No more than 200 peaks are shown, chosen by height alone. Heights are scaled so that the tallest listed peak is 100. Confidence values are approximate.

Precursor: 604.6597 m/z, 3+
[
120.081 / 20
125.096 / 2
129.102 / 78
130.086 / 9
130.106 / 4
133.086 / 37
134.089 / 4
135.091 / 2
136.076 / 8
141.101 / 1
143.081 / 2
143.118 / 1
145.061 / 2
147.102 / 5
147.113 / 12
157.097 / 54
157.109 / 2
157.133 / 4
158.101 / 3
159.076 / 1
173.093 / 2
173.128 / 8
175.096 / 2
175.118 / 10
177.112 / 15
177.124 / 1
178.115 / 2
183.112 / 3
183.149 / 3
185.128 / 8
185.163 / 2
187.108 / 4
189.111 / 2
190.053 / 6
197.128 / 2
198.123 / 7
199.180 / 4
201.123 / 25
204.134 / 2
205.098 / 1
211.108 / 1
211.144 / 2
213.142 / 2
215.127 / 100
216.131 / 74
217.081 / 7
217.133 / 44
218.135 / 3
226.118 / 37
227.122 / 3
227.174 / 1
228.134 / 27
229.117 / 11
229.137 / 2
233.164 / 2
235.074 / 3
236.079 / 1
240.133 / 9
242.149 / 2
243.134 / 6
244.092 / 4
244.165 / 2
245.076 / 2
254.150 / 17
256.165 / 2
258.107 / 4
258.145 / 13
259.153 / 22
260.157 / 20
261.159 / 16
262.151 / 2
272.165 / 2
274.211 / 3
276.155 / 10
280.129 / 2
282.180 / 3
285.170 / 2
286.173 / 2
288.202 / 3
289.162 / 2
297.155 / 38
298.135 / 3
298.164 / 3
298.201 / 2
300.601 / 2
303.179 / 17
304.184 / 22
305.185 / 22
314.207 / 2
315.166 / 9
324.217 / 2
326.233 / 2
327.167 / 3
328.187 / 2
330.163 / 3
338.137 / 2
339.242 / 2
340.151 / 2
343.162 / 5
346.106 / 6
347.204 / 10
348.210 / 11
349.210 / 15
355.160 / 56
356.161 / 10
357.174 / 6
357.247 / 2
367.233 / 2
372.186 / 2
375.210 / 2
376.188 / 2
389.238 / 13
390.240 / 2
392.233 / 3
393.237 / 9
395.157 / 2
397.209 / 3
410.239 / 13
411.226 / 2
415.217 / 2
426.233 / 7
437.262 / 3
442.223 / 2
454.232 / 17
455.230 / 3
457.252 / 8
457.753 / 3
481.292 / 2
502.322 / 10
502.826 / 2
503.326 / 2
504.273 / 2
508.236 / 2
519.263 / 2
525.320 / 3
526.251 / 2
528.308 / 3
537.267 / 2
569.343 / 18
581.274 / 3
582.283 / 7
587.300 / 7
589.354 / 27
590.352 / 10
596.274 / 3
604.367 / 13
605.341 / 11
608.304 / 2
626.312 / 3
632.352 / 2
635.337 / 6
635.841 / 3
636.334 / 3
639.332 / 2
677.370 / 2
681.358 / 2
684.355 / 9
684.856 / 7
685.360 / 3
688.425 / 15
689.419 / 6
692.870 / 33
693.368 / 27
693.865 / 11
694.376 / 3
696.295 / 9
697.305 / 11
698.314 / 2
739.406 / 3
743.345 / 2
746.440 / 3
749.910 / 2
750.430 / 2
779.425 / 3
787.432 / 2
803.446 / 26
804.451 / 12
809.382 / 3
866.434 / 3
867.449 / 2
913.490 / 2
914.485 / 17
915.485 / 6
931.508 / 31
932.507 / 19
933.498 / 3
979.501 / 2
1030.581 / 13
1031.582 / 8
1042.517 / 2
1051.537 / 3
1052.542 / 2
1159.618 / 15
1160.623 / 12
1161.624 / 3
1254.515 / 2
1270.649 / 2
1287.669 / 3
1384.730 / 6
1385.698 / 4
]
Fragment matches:
m/z 129.102: a1
m/z 130.086: y1-NH3
m/z 130.106: a1 isotope
m/z 147.113: y1
m/z 157.097: b1
m/z 158.101: b1 isotope
m/z 159.076: internal-AS
m/z 173.128: internal-SL-CO
m/z 183.112: internal-SL-H2O
m/z 183.149: internal-LP-CO
m/z 187.108: internal-VS
m/z 198.123: internal-PQ-CO
m/z 199.180: internal-LL-CO
m/z 201.123: internal-SL
m/z 211.108: internal-EV-H2O
m/z 211.144: internal-LP
m/z 226.118: internal-PQ
m/z 227.122: internal-PQ isotope
m/z 227.174: internal-LL
m/z 228.134: b2
m/z 229.117: internal-EV
m/z 229.137: b2 isotope
m/z 243.134: internal-LE
m/z 244.092: internal-QD
m/z 258.107: internal-QE
m/z 258.145: y2-H2O
m/z 276.155: y2
m/z 297.155: b3-H2O
m/z 314.207: internal-SLL
m/z 315.166: b3
m/z 343.162: internal-VQD
m/z 355.160: internal-PQE
m/z 356.161: internal-PQE isotope
m/z 357.174: internal-QEV
m/z 389.238: y3
m/z 390.240: y3 isotope
m/z 410.239: b4-H2O
m/z 415.217: internal-DVSL
m/z 426.233: internal-SLPQ
m/z 454.232: internal-PQEV
m/z 455.230: internal-PQEV isotope
m/z 457.252: y8-H2O++
m/z 457.753: y8-H2O++ isotope
m/z 502.322: y4
m/z 503.326: y4 isotope
m/z 582.283: internal-PQEVQ
m/z 589.354: y5
m/z 590.352: y5 isotope
m/z 635.337: y11-H2O++
m/z 635.841: y11-H2O++ isotope
m/z 684.355: y12-NH3++
m/z 684.856: y12-NH3++ isotope
m/z 685.360: y12-NH3++ 2nd isotope
m/z 688.425: y6
m/z 692.870: y12++
m/z 693.368: y12++ isotope
m/z 693.865: y12++ 2nd isotope
m/z 803.446: y7
m/z 804.451: y7 isotope
m/z 913.490: y8-H2O
m/z 914.485: y8-NH3
m/z 915.485: y8-NH3 isotope
m/z 931.508: y8
m/z 932.507: y8 isotope
m/z 1030.581: y9
m/z 1031.582: y9 isotope
m/z 1159.618: y10
m/z 1160.623: y10 isotope
m/z 1161.624: y10 2nd isotope
m/z 1270.649: y11-NH3
m/z 1287.669: y11
m/z 1384.730: y12
Proposed sequence: [+43.0058]-IASLPQEVQDVSLLEK
Chance of being right: 99%
Other possibilities: nothing close
PTMs: carbamylation on the N-terminus | Monoisotopic mass: 1810.9676 Da | Intensity explained: 51% | Protein: Regulation of nuclear pre-mRNA domain-containing protein 1B (RPRD1B, Q9NQG5) | Location: 201-216 | Protein's organism: Homo sapiens | Precursor neutral mass: 1810.957 Da | Residues the ladder does not order: none

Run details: Derived from Homo sapiens. Digestion was done with trypsin. Peptide fragmentation: HCD.